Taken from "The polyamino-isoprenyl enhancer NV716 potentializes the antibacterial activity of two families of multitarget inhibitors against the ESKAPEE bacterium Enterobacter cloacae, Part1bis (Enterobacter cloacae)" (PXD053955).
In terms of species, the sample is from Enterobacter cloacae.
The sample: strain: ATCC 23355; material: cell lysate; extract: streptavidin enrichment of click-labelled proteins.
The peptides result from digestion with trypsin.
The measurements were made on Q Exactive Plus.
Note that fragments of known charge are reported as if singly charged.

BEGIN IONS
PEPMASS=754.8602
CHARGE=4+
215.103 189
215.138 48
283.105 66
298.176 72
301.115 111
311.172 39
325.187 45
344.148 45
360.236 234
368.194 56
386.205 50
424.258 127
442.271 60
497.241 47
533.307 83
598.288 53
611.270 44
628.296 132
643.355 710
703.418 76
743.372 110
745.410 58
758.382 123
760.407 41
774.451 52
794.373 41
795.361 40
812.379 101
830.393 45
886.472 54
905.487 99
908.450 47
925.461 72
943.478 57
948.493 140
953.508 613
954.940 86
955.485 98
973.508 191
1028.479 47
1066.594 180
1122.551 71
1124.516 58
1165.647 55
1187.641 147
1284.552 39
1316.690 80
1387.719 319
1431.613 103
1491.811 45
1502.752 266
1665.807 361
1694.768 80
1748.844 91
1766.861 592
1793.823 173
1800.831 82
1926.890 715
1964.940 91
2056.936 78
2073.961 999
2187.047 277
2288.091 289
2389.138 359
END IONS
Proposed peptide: DVEGNITTIFC(cam)TYDAETLSKDPADGRK - 98%
Elemental formula: C128H202N34O48S; Monoisotopic mass: 3015.4131 Da; Explained intensity: 71%; Backbone bonds with an ion: 18 of 26; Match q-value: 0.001; Measured neutral mass: 3015.412 Da
Marked peaks: [(360.236, "y3"), (643.355, "y6"), (758.382, "y7"), (886.472, "y8"), (973.508, "y9"), (1187.641, "y11"), (1316.690, "y12"), (1387.719, "y13"), (1502.752, "y14"), (1665.807, "y15"), (1766.861, "y16"), (1926.890, "y17"), (2073.961, "y18"), (2187.047, "y19"), (2288.091, "y20"), (2389.138, "y21"), (215.103, "b2"), (344.148, "b3"), (628.296, "b6"), (830.393, "b8"), (943.478, "b9"), (743.372, "y14-NH3 2+"), (1748.844, "y16-H2O"), (954.940, "y17-H2O 2+"), (2056.936, "y18-NH3"), (1028.479, "y18-H2O 2+"), (611.270, "b6-NH3"), (812.379, "b8-H2O"), (925.461, "b9-H2O"), (215.138, "IT internal"), (283.105, "EGN-H2O internal"), (301.115, "EGN internal"), (386.205, "GNIT internal")]